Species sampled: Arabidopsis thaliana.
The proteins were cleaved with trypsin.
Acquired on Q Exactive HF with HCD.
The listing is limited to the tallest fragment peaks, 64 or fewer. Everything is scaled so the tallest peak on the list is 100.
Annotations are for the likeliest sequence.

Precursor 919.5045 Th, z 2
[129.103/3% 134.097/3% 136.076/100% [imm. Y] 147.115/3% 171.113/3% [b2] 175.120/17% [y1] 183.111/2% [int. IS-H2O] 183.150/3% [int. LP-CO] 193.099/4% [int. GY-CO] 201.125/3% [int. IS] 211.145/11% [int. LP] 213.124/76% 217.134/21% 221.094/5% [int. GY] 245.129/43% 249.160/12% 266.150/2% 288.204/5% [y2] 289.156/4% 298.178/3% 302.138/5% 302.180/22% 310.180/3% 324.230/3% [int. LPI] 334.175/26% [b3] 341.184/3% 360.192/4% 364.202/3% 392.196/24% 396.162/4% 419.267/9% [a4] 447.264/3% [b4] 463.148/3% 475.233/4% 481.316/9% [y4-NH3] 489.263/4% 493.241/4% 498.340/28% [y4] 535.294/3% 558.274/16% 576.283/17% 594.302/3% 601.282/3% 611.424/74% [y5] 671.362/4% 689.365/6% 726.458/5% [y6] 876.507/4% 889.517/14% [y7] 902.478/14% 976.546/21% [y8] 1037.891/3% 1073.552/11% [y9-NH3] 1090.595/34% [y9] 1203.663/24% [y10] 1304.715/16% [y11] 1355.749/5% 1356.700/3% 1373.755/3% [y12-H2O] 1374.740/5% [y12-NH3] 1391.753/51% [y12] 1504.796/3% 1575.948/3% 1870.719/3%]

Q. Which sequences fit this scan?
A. LGYISTLNSYDLPILR
Certainty: 99%

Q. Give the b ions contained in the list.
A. b2, b3 and b4.

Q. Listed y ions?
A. y1, y2, y4, y5, y6, y7, y8, y9, y10, y11 and y12.